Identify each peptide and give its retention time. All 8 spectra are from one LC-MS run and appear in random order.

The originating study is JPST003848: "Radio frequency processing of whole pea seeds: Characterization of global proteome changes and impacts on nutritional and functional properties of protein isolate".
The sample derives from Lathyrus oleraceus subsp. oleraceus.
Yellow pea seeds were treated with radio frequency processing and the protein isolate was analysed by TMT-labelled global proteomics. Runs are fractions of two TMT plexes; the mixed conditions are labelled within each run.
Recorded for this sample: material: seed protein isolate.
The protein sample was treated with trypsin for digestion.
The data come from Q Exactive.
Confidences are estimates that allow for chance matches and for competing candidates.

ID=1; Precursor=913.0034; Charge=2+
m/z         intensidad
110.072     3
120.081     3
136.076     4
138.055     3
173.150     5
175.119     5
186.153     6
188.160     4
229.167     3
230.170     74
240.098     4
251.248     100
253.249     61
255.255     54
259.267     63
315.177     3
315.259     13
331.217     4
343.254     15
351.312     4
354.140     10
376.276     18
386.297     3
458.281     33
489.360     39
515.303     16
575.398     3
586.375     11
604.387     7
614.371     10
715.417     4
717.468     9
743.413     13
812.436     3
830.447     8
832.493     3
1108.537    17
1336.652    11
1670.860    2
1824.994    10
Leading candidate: (tmt)-LDGVESYDIDLK(tmt) 99%
What each peak is:
ion	m/z
imm(Y)	136.076
intact tag	230.170
a1	315.259
b1	343.254
y1	376.276
b2	458.281
y2	489.360
b3	515.303
y3-H2O	586.375
y3	604.387
b4	614.371
a5	715.417
y4	717.468
b5	743.413
b6-H2O	812.436
b6	830.447
y5	832.493
b8	1108.537
b10	1336.652
prec	1824.994
Recorded at 66.4 min

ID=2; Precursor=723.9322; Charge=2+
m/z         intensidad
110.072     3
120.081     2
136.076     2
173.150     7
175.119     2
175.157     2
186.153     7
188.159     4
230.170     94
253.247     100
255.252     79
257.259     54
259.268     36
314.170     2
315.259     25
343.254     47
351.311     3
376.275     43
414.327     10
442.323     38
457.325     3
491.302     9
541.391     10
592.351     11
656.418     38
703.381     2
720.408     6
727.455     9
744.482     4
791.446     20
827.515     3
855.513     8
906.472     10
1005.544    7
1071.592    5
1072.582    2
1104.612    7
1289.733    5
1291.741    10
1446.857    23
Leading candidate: (tmt)-LVVDAQTDK(tmt) 99%
What each peak is:
ion	m/z
intact tag	230.170
internal-VVD	314.170
a1	315.259
b1	343.254
y1	376.275
a2	414.327
b2	442.323
y2	491.302
b3	541.391
y3	592.351
b4	656.418
y4-NH3	703.381
y4	720.408
b5	727.455
y5	791.446
a6	827.515
b6	855.513
y6	906.472
y7	1005.544
b8	1071.592
y8	1104.612
prec	1446.857
Recorded at 45.7 min

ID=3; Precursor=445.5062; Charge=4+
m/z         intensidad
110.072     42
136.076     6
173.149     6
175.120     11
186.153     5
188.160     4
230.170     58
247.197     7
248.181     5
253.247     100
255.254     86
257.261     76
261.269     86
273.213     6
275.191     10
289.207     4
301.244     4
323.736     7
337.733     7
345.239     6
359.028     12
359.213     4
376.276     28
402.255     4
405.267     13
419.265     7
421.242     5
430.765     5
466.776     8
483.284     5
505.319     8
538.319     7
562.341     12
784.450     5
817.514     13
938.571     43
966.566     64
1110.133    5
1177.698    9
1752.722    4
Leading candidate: (tmt)-SK(tmt)YEHNGEK(tmt) 99%
What each peak is:
ion	m/z
imm(H)	110.072
imm(Y)	136.076
intact tag	230.170
a1	289.207
b2(2+)	337.733
y1	376.276
b3(2+)	419.265
y2	505.319
y3	562.341
a4	938.571
b4	966.566
Recorded at 16.2 min

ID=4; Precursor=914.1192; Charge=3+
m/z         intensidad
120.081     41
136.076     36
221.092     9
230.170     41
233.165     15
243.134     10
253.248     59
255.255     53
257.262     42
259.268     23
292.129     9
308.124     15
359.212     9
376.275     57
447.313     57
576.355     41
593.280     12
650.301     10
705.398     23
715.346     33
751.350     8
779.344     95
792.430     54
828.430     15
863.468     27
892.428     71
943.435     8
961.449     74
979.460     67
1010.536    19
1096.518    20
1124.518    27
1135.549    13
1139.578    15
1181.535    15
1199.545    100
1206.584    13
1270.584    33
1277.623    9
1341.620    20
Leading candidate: (tmt)-ESM(ox)GEISYGAAFIEFASEEAK(tmt) 99%
What each peak is:
ion	m/z
imm(F)	120.081
imm(Y)	136.076
internal-YG	221.092
intact tag	230.170
internal-EI	243.134
internal-YGA	292.129
internal-SYG	308.124
b1	359.212
y1	376.275
y2	447.313
y3	576.355
b3	593.280
b4	650.301
y4	705.398
b5-CH4SO	715.346
a5	751.350
b5	779.344
y5	792.430
b6-CH4SO	828.430
y6	863.468
b6	892.428
b7-H2O	961.449
b7	979.460
y7	1010.536
b8-H2O	1124.518
b9-CH4SO	1135.549
y8	1139.578
b9-H2O	1181.535
b9	1199.545
b10-CH4SO	1206.584
b10	1270.584
b11-CH4SO	1277.623
b11	1341.620
Recorded at 80.6 min

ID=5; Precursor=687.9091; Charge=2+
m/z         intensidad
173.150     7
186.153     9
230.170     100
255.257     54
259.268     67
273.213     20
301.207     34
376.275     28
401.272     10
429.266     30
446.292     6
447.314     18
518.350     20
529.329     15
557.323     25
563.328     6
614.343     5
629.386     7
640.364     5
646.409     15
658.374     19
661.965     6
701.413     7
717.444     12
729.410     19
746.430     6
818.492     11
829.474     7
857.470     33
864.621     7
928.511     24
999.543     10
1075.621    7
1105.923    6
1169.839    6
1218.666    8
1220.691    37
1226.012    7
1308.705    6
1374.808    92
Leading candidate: (tmt)-AQQTAQAAK(tmt) 99%
What each peak is:
ion	m/z
intact tag	230.170
a1	273.213
b1	301.207
y1	376.275
a2	401.272
b2	429.266
y2	447.314
y3	518.350
a3	529.329
b3	557.323
y4-NH3	629.386
b4-H2O	640.364
y4	646.409
b4	658.374
a5	701.413
y5	717.444
b5	729.410
y6	818.492
a6	829.474
b6	857.470
b7	928.511
b8	999.543
prec	1374.808
Recorded at 22.2 min

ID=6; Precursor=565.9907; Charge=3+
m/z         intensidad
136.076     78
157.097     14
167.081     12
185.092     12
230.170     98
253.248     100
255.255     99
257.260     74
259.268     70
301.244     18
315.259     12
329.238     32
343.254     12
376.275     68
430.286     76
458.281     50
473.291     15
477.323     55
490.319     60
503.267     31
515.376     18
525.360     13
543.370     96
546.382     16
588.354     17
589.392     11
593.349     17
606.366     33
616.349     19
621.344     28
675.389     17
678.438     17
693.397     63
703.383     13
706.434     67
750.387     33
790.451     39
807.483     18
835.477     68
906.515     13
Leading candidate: (tmt)-VTLYEAPSETK(tmt) 99%
What each peak is:
ion	m/z
imm(Y)	136.076
internal-PS-CO	157.097
internal-PS-H2O	167.081
internal-PS	185.092
intact tag	230.170
a1	301.244
b1	329.238
y1	376.275
b2	430.286
y2	477.323
a3	515.376
b3-H2O	525.360
b3	543.370
y3-H2O	588.354
y3	606.366
y4-H2O	675.389
a4	678.438
y4	693.397
b4	706.434
y5	790.451
a5	807.483
b5	835.477
b6	906.515
Recorded at 49.6 min

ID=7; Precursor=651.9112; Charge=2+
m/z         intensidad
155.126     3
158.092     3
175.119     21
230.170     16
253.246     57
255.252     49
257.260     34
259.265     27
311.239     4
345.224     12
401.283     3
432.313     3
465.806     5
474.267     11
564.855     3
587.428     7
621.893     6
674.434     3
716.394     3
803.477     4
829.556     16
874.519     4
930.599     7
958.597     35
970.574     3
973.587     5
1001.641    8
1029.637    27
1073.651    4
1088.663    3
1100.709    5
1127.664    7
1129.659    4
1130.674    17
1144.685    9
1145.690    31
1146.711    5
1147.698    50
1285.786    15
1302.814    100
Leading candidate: (tmt)-K(tmt)LEEAVR 98%
What each peak is:
ion	m/z
y1-NH3	158.092
y1	175.119
intact tag	230.170
y3	345.224
y4	474.267
b6(2+)	564.855
b1	587.428
y6	716.394
b3	829.556
a4	930.599
b4	958.597
a5	1001.641
b5	1029.637
prec	1302.814
Recorded at 29.3 min

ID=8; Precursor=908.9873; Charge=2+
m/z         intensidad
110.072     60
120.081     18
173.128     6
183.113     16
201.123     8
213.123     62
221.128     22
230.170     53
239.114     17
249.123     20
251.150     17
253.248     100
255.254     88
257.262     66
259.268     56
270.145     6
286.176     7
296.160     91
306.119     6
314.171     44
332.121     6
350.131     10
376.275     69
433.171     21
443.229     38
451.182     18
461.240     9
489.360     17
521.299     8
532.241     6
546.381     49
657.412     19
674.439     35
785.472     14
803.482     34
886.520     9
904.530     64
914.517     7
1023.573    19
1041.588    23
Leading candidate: (ac)-AVTFSDLHTEQGIK(tmt) 99%
What each peak is:
ion	m/z
imm(H)	110.072
imm(F)	120.081
internal-VT-CO	173.128
internal-VT-H2O	183.113
internal-VT	201.123
b2	213.123
internal-TF-CO	221.128
intact tag	230.170
internal-HT	239.114
internal-TF	249.123
internal-LH	251.150
a3	286.176
b3-H2O	296.160
b3	314.171
y1	376.275
b4-H2O	443.229
internal-TFSD	451.182
b4	461.240
y2	489.360
y7(2+)	521.299
y3	546.381
y4-NH3	657.412
y4	674.439
y5-H2O	785.472
y5	803.482
y6-H2O	886.520
y6	904.530
y7-H2O	1023.573
y7	1041.588
Recorded at 56.9 min